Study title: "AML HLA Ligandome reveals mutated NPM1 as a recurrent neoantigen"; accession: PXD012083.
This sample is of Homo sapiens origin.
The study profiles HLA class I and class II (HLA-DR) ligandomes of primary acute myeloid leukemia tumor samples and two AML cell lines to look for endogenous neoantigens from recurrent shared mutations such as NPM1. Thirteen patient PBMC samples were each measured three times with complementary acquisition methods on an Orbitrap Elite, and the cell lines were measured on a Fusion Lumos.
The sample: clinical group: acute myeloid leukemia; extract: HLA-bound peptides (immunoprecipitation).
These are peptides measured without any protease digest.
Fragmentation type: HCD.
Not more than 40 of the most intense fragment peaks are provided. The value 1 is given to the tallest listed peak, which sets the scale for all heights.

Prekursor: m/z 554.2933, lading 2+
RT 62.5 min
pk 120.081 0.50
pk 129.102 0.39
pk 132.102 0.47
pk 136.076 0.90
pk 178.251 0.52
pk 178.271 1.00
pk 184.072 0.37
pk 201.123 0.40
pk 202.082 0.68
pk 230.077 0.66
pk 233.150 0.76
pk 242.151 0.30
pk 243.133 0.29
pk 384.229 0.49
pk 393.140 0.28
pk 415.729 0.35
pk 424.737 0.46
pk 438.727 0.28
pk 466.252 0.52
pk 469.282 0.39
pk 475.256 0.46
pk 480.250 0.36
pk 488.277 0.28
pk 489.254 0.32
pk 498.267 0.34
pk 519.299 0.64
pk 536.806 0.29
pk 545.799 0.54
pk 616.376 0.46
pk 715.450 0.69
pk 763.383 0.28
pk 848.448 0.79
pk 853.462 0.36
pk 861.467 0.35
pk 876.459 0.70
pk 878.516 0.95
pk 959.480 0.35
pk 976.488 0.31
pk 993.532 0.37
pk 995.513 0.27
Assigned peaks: y1 +L = 132.102 | y5 = 616.376 | y6 +V = 715.450 | y7 +Y = 878.516 | y8 +D = 993.532 | b2 +ND = 230.077 | b3 +Y = 393.140 | b8 = 976.488 | y2-H2O = 242.151 | y2-NH3 = 243.133 | y7-NH3 = 861.467 | a2 = 202.082 | Imm-Y = 136.076
Best candidate: NDYVRVTQL
Estimated confidence: very strong, 98%
Close rivals: none
PTMs: none | Explained intensity: 35% | Species: Homo sapiens | Observed mass: 1106.572 Da | Stretches of unproven order: R5-Q8